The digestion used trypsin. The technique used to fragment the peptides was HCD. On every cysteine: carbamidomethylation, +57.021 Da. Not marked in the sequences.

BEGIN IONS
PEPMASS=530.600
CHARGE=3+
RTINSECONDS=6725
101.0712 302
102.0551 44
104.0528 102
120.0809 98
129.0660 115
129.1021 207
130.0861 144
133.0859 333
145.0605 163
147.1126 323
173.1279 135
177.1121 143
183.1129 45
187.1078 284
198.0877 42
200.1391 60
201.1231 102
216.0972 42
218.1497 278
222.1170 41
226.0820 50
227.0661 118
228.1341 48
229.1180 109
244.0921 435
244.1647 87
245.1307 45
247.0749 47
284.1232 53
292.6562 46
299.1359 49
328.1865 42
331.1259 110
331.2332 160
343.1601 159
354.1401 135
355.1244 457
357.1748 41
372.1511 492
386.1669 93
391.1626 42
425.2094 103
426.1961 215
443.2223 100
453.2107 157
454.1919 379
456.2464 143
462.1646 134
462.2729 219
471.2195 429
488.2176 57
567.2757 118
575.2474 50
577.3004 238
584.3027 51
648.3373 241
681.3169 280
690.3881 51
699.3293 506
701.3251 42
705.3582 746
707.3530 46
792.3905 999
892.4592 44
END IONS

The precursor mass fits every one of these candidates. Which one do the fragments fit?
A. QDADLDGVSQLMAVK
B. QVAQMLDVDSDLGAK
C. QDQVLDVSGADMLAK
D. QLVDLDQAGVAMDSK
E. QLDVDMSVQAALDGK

Selected: C, QDQVLDVSGADMLAK. b and y ions that find a matching peak: 2 for A, 3 for B, 13 for C, 3 for D and 3 for E.

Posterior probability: 0.99
Explained peaks: 101.0712: a1+, 104.0528: Imm-M, 129.0660: internal GA, 129.1021: y1-H2O+, 130.0861: y1-NH3+, 145.0605: internal SG, 147.1126: y1+, 187.1078: internal VS, 200.1391: y2-H2O+, 201.1231: y2-NH3+, 216.0972: a2+, 218.1497: y2+, 226.0820: b2-H2O+, 227.0661: b2-NH3+, 228.1341: internal QV, 229.1180: internal LD, 244.0921: b2+, 245.1307: internal ML, 247.0749: internal DM, 328.1865: internal VLD, 331.1259: internal SGAD, 331.2332: y3+, 343.1601: internal DQV, 354.1401: b3-H2O+, 355.1244: b3-NH3+, 372.1511: b3+, 443.2223: a4+, 453.2107: b4-H2O+, 454.1919: b4-NH3+, 456.2464: internal DQVL, 462.2729: y4+, 471.2195: b4+, 567.2757: b5-NH3+, 577.3004: y5+, 584.3027: b5+, 648.3373: y6+, 681.3169: b6-H2O+, 699.3293: b6+, 705.3582: y7+, 792.3905: y8+